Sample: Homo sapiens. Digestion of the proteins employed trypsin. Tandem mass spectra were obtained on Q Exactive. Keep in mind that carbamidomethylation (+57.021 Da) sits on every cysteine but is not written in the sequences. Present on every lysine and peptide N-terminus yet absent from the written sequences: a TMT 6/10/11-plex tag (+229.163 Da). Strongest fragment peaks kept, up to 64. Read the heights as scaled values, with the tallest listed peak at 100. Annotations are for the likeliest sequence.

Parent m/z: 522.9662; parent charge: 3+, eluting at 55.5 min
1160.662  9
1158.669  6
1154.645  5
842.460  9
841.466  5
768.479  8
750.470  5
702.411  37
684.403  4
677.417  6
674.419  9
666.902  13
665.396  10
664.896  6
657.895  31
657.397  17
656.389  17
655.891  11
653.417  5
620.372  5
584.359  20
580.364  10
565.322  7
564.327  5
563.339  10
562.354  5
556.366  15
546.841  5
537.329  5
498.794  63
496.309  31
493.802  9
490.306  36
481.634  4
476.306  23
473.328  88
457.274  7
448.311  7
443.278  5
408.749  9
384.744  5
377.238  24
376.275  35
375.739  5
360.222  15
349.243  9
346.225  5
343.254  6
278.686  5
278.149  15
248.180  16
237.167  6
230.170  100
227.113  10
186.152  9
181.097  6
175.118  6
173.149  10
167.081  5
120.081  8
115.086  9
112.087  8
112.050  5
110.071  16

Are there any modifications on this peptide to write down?
Yes. Modification list: phosphorylation on T7.

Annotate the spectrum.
{"y1": 376.275, "y2": 473.328, "y2 2+": 237.167, "b1": 377.238, "b2": 476.306, "b3": 563.339, "b4 2+": 360.222, "b5 2+": 408.749, "b6 2+": 457.274, "y3-H3PO4": 556.366, "y3-H3PO4 2+": 278.686, "y4-H3PO4": 653.417, "y5-H3PO4": 750.470, "y5-H3PO4 2+": 375.739, "y8-H3PO4 2+": 546.841, "b4-NH3": 702.411, "b7-H3PO4 2+": 498.794, "a1": 349.243, "a2": 448.311, "precursor-H3PO4 3+": 490.306, "immonium R-NH3": 112.087, "immonium F": 120.081, "cleaved tag": 230.170}

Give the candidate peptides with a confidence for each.
FVSRPPT[Phospho]PK (near certain, 99%)